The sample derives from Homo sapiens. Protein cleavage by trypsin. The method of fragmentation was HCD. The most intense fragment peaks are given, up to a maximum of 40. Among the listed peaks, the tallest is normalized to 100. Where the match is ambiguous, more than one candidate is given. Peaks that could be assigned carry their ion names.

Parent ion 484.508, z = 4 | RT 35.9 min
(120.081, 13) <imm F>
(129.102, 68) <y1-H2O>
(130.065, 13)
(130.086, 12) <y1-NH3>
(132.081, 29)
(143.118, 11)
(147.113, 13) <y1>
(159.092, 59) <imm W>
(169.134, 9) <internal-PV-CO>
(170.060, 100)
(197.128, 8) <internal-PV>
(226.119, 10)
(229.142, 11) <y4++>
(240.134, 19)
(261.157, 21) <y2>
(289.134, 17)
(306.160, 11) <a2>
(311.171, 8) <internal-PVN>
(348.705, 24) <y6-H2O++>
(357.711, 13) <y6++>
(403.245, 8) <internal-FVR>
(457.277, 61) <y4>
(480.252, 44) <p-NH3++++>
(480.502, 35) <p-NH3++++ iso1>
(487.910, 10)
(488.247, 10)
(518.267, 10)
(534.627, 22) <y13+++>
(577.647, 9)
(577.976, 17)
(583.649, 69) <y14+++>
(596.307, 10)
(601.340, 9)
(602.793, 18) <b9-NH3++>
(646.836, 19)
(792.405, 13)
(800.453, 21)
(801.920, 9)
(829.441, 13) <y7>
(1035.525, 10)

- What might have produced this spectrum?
  WFVRPYEKDEKPVNK, 99%

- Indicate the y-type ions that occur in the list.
  y1, y2, y4, y6, y7, y13 and y14.

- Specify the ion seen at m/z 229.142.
  The signal at m/z 229.142 corresponds to y4++, namely the last 4 residues (PVNK), charge 2+.

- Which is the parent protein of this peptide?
  Mediator of RNA polymerase II transcription subunit 13-like (MED13L, Q71F56), residues 145 to 159.